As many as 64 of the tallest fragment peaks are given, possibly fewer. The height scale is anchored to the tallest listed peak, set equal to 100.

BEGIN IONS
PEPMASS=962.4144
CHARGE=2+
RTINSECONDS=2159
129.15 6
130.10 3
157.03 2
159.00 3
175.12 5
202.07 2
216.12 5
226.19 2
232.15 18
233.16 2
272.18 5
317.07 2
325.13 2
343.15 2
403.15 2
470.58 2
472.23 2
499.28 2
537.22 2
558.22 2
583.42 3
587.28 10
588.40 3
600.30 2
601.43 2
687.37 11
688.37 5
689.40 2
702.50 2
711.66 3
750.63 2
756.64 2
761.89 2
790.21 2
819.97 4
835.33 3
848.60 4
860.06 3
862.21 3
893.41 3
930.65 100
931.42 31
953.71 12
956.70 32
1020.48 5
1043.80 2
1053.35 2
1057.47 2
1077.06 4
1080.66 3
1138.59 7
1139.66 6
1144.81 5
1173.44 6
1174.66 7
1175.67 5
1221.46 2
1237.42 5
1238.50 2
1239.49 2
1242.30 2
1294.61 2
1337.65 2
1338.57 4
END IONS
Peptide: RDAEDAMDAM[Oxidation]DGAVLDGR
How sure: moderate, 70%
Close rivals: RDAEDAM[Oxidation]DAMDGAVLDGR, very low, 30%
The site of the modification is ambiguous.
Source protein: Serine/arginine-rich splicing factor 2 (Srsf2, Q62093)
Protein positions: 66-83
Marked peaks (best match):
175.12	y1
232.15	y2
687.37	y7
1020.48	y10
1337.65	y13
272.18	b2
343.15	b3
472.23	b4
587.28	b5
1237.42	b11
1294.61	b12
325.13	b3-H2O
129.15	a1
953.71	precursor-H2O++
588.40	b5 isotope
688.37	y7 isotope
1238.50	b11 isotope

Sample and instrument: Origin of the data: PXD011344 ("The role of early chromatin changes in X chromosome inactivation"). Organism: Mus musculus. Conditions of this sample: strain: TX1072 female embryonic stem cell line or derived clone; material: embryonic stem cell nuclear extract; extract: anti-FLAG immunoprecipitation, on-bead digest. The digesting enzyme was trypsin. The spectra come from Orbitrap Fusion, and fragmentation was by HCD. Low-resolution MS/MS; allow 0.5 m/z on fragment masses.